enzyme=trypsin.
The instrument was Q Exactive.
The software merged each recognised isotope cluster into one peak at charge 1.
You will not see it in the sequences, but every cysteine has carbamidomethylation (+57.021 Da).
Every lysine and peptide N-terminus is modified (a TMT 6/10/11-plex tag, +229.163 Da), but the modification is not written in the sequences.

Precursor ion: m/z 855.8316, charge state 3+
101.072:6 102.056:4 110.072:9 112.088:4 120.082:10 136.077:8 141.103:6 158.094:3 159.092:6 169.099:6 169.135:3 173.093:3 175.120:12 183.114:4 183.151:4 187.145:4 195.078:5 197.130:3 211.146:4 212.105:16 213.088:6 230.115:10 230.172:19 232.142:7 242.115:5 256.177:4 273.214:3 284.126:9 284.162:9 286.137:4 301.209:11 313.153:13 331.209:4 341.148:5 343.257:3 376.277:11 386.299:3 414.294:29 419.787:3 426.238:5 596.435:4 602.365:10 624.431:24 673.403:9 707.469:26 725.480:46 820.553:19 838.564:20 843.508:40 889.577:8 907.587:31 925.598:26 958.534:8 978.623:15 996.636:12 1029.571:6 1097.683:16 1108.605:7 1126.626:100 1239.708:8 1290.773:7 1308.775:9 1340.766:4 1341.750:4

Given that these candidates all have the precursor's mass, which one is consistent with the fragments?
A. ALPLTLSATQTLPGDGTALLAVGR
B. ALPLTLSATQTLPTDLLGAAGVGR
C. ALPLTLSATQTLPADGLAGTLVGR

(C)

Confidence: 99%
Fragment assignments: 101.072 is imm Q; 112.088 is imm R-NH3; 141.103 is internal-PA-CO; 158.094 is y1-NH3; 169.099 is internal-PA; 173.093 is internal-AT; 175.120 is y1; 183.151 is internal-LP-CO; 211.146 is internal-LP; 212.105 is internal-TQ-H2O; 230.115 is internal-TQ; 230.172 is intact tag; 232.142 is y2; 273.214 is a1; 284.126 is internal-PAD; 301.209 is b1; 331.209 is y3; 341.148 is internal-PADG; 386.299 is a2; 414.294 is b2; 596.435 is a4; 602.365 is y6; 624.431 is b4; 673.403 is y7; 707.469 is b5-H2O; 725.480 is b5; 820.553 is b6-H2O; 838.564 is b6; 843.508 is y9; 907.587 is b7-H2O; 925.598 is b7; 958.534 is y10; 978.623 is b8-H2O; 996.636 is b8; 1029.571 is y11; 1097.683 is b9; 1126.626 is y12; 1239.708 is y13; 1308.775 is b11-H2O; 1340.766 is y14